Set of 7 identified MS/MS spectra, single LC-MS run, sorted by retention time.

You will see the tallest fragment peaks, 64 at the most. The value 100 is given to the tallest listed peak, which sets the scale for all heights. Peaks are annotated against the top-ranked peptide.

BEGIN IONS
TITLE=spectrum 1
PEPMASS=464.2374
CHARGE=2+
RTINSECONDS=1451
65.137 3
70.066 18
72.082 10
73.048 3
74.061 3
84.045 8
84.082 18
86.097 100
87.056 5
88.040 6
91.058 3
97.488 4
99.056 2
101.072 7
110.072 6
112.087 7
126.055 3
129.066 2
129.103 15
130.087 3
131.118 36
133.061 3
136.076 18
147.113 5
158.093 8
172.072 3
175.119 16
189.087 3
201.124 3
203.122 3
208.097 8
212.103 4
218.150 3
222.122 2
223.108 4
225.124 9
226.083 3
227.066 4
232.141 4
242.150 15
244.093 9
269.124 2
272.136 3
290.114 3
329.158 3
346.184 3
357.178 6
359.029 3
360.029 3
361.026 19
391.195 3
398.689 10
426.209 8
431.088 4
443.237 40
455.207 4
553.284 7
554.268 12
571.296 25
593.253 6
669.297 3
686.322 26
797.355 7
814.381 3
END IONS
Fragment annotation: 175.12 y1 +R, 232.14 y2 +G, 346.18 y3 +N, 443.24 y4 +P, 222.12 y4++, 571.30 y5 +Q, 686.32 y6 +D, 814.38 y7 +Q, 242.15 b2 +LQ, 357.18 b3 +D, 158.09 y1-NH3, 329.16 y3-NH3, 426.21 y4-NH3, 554.27 y5-NH3, 669.30 y6-NH3, 797.36 y7-NH3, 398.69 y7-H2O++, 225.12 b2-NH3, 172.07 int(NG), 212.10 int(PN), 244.09 int(QD), 269.12 int(PNG), 70.07 imm P, 84.05 imm Q-NH3, 86.10 imm L/I, 87.06 imm N, 88.04 imm D, 101.07 imm Q, 112.09 imm R-NH3
Likeliest peptide: LQDQPNGR
Certainty: 99%
Other candidates: nothing close
Residues the ladder does not order: none

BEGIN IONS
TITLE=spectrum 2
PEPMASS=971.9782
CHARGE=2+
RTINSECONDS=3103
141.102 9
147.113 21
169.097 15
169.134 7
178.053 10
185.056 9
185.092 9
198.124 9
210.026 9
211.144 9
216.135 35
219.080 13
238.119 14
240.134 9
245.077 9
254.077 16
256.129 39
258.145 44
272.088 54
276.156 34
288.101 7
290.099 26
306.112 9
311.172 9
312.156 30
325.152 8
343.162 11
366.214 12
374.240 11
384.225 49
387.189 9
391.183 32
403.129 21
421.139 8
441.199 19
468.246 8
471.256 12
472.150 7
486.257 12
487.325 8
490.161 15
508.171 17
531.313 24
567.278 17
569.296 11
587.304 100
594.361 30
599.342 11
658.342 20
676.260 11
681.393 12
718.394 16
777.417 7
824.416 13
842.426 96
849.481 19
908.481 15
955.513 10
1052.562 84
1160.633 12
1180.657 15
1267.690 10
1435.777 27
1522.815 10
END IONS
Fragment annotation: 147.11 y1 +K, 276.16 y2 +E, 391.18 y3 +D, 587.30 y5 +PV, 658.34 y6 +A, 842.43 y8 +PS, 955.51 y9 +L, 1052.56 y10 +P, 1180.66 y11 +K, 1267.69 y12 +S, 1435.78 y14 +PA, 718.39 y14++, 1522.82 y15 +S, 290.10 b3 +DSS, 421.14 b4 +M, 508.17 b5 +S, 676.26 b7 +PA, 258.15 y2-H2O, 569.30 y5-H2O, 824.42 y8-H2O, 185.06 b2-H2O, 272.09 b3-H2O, 403.13 b4-H2O, 490.16 b5-H2O, 141.10 int(PA-CO), 169.10 int(PA), 185.09 int(SP), 198.12 int(SK-H2O), 211.14 int(PL), 216.14 int(SK), 219.08 int(SM), 238.12 int(SPA-H2O), 245.08 int(DE), 256.13 int(SPA), 288.10 int(SSM-H2O), 306.11 int(SSM), 312.16 int(PVD), 343.16 int(SPAS), 384.23 int(PASK), 441.20 int(PVDE), 567.28 int(PSAPVD), 594.36 int(PASKPL)
Likeliest peptide: DSSMSPASKPLPSAPVDEK
Certainty: 99%
Other candidates: nothing close
Residues the ladder does not order: D1-S3, P6-A7, P12-S13, P15-V16

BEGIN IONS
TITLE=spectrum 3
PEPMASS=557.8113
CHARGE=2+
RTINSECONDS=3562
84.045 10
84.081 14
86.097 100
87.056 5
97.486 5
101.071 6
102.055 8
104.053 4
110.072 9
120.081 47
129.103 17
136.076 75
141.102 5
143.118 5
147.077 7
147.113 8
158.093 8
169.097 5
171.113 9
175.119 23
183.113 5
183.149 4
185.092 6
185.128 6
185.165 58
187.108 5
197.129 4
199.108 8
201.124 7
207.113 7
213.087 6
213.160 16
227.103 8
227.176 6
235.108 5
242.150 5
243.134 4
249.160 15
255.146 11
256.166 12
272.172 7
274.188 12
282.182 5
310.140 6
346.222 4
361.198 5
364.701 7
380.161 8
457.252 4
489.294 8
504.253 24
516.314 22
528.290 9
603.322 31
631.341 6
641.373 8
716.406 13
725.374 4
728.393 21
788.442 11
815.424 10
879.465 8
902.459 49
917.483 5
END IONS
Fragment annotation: 175.12 y1 +R, 274.19 y2 +V, 516.31 y4 +LE, 631.34 y5 +D, 728.39 y6 +P, 364.70 y6++, 815.42 y7 +S, 902.46 y8 +S, 213.16 b2 +VL, 158.09 y1-NH3, 282.18 b3-H2O, 185.17 a2, 84.05 imm E-H2O, 86.10 imm L/I, 102.06 imm E
Likeliest peptide: VLSSPDLEVR
Certainty: 99%
Other candidates: nothing close
Residues the ladder does not order: V1-L2, L7-E8

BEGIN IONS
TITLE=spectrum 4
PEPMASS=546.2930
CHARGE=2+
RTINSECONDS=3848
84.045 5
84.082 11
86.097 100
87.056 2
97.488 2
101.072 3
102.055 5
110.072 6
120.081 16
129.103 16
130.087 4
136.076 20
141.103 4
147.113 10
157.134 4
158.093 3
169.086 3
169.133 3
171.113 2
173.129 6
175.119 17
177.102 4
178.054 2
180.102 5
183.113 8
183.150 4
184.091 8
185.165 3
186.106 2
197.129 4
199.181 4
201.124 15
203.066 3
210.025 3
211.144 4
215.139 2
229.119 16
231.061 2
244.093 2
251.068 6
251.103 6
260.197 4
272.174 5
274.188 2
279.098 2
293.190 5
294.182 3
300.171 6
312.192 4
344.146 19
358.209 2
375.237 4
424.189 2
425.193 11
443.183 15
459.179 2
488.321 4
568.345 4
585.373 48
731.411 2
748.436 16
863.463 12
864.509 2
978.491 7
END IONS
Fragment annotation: 175.12 y1 +R, 274.19 y2 +V, 375.24 y3 +T, 488.32 y4 +L, 585.37 y5 +P, 293.19 y5++, 748.44 y6 +Y, 863.46 y7 +D, 978.49 y8 +D, 229.12 b2 +LD, 344.15 b3 +D, 158.09 y1-NH3, 358.21 y3-NH3, 568.35 y5-NH3, 731.41 y6-NH3, 201.12 a2, 183.15 int(PL-CO), 197.13 int(LT-H2O), 203.07 int(DD-CO), 211.14 int(PL), 215.14 int(LT), 231.06 int(DD), 251.10 int(DY-CO), 279.10 int(DY), 294.18 int(PLT-H2O), 312.19 int(PLT), 86.10 imm L/I, 136.08 imm Y
Likeliest peptide: LDDYPLTVR
Certainty: 99%
Other candidates: nothing close
Residues the ladder does not order: none

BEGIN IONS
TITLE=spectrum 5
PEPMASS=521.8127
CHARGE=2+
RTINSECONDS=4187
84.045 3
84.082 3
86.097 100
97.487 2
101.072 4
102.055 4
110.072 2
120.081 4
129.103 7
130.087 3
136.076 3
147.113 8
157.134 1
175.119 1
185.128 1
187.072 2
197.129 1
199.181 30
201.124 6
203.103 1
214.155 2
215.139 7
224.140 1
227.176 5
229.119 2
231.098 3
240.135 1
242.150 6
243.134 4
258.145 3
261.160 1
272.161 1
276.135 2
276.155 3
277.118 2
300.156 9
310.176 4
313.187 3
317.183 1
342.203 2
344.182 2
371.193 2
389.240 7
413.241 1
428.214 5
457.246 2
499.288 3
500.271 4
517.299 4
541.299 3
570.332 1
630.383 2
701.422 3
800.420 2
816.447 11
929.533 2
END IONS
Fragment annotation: 147.11 y1 +K, 276.16 y2 +E, 389.24 y3 +L, 517.30 y4 +Q, 630.38 y5 +I, 701.42 y6 +A, 816.45 y7 +D, 929.53 y8 +L, 227.18 b2 +LL, 342.20 b3 +D, 413.24 b4 +A, 129.10 y1-H2O, 130.09 y1-NH3, 258.15 y2-H2O, 499.29 y4-H2O, 500.27 y4-NH3, 199.18 a2, 157.13 int(AI-CO), 185.13 int(AI), 187.07 int(DA), 201.12 int(LD-CO), 214.16 int(IQ-CO), 215.14 int(LE-CO), 229.12 int(LD), 242.15 int(IQ), 243.13 int(LE), 300.16 int(LDA), 313.19 int(AIQ), 371.19 int(QLE), 428.21 int(DAIQ), 84.05 imm E-H2O, 84.08 imm K-NH3, 86.10 imm L/I, 101.07 imm Q, 102.06 imm E
Likeliest peptide: LLDAIQLEK
Certainty: 99%
Other candidates: nothing close
Residues the ladder does not order: none

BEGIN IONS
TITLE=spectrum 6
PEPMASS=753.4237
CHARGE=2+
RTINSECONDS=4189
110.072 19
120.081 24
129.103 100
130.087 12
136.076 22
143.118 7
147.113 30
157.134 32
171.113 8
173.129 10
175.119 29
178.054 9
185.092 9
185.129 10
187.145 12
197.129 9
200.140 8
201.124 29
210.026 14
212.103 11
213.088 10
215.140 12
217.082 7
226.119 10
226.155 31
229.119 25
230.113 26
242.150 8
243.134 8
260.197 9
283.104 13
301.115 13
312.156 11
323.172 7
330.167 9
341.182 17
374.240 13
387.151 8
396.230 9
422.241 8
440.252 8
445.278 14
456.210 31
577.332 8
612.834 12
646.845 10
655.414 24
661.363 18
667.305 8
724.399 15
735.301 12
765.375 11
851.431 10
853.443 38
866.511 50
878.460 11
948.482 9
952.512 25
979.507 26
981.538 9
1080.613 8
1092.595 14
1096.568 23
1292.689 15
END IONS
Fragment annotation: 147.11 y1 +K, 260.20 y2 +L, 374.24 y3 +N, 445.28 y4 +A, 655.41 y6 +PL, 866.51 y8 +PN, 981.54 y9 +D, 1096.57 y10 +D, 612.83 y11++ +K, 661.36 y12++ +P, 185.13 b2 +AI, 851.43 b8, 948.48 b9 +P, 129.10 y1-H2O, 130.09 y1-NH3, 157.13 a2, 341.18 int(PKD), 422.24 int(PNPL), 456.21 int(PKDD), 667.31 int(PKDDPN)
Likeliest peptide: AIPKDDPNPLANLK
Certainty: 99%
Other candidates: nothing close
Residues the ladder does not order: A1-I2, P7-N8

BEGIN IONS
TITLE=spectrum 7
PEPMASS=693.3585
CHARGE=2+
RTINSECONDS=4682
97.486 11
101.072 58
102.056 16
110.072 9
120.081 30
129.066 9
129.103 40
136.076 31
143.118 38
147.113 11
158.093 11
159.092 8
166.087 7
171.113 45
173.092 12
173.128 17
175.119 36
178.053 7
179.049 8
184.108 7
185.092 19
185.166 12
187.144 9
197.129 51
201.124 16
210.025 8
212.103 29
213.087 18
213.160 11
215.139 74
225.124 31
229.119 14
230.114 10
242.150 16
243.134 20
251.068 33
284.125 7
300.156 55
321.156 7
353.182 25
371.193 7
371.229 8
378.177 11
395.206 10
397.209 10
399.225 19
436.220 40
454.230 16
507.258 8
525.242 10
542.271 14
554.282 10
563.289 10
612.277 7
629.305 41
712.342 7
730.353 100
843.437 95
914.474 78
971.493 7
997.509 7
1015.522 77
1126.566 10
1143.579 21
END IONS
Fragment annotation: 175.12 y1 +R, 395.21 y3 +GY, 542.27 y4 +F, 629.31 y5 +S, 730.35 y6 +T, 843.44 y7 +L, 914.47 y8 +A, 1015.52 y9 +T, 1143.58 y10 +Q, 243.13 b2 +EL, 371.19 b3 +Q, 158.09 y1-NH3, 321.16 y2-NH3, 378.18 y3-NH3, 525.24 y4-NH3, 612.28 y5-NH3, 712.34 y6-H2O, 997.51 y9-H2O, 563.29 y10-H2O++, 225.12 b2-H2O, 353.18 b3-H2O, 454.23 b4-H2O, 102.06 a1, 215.14 a2, 173.09 int(TA), 212.10 int(QT-H2O), 230.11 int(QT), 242.15 int(LQ), 101.07 imm Q, 120.08 imm F, 136.08 imm Y
Likeliest peptide: ELQTALTSFGYR
Certainty: 99%
Other candidates: nothing close
Residues the ladder does not order: E1-L2, G10-Y11

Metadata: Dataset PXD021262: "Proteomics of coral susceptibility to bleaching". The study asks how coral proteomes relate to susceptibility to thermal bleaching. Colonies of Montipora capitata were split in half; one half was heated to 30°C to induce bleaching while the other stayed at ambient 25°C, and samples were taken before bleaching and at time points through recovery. The sample was digested using trypsin. Fragmentation was carried out by HCD, with Q Exactive as the instrument.